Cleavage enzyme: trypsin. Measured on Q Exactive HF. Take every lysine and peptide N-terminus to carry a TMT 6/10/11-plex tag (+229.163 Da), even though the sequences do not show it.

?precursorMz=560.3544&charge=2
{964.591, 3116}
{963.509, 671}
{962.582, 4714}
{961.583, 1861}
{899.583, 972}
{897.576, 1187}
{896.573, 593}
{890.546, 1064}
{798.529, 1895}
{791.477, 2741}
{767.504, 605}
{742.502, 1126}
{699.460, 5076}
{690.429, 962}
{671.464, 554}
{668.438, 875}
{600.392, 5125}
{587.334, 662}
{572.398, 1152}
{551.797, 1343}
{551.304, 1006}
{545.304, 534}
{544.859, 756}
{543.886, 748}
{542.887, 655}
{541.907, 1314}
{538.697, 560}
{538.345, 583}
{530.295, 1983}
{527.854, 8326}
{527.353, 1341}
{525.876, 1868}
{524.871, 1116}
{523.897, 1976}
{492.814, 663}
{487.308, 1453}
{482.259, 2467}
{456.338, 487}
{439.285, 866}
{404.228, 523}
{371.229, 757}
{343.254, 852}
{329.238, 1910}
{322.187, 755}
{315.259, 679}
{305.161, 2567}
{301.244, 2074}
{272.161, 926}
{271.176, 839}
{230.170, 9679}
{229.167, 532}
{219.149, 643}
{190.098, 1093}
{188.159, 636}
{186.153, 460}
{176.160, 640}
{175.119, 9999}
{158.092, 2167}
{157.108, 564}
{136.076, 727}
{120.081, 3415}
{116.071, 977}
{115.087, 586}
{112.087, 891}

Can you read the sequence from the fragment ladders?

For the precursor at m/z 560.3544 in charge state 2+, the neutral mass is 1118.694 Da.

y series | from C-terminus | start H2O + H+ (19.018):
y1 175.119: +156.101 = R
y2 322.187: +147.068 = F
y? 690.429: +368.242 = a stretch that the mass alone does not identify
y? 791.477: +101.048 = T
Last y ion to MH+: 328.22 = V with the terminal +229.16

b series read N-terminus first; origin at a proton (1.007):
b1 329.238: +328.231 = V with the terminal +229.16
b3 487.308: +158.070 = possibly A + S, or G + T (order not shown)
b4 600.392: +113.084 = L/I
b5 699.460: +99.068 = V
b6 798.529: +99.069 = V
Final b -> MH+ less water: 303.16 = possibly F + R (order not shown)

Across the two ladders, b 487.308 to the complement of y 690.429: 57.03 = G

Calculated mass 1118.701 Da; matched peptide VTGLVVFR. The steps do not tell L from I, so the letters chosen there are not shown by the ladders.

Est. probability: 0.99
Peak assignments: 175.119 = y1; 230.170 = cleaved tag; 600.392 = b4; 699.460 = b5; 120.081 = immonium F; 791.477 = y7; 305.161 = y2-NH3; 158.092 = y1-NH3; 301.244 = a1; 329.238 = b1; 798.529 = b6; 487.308 = b3; 572.398 = a4; 690.429 = y6; 272.161 = internal-TGL; 112.087 = immonium R-NH3; 371.229 = internal-TGLV; 322.187 = y2; 157.108 = y1-H2O; 671.464 = a5; 404.228 = y3-NH3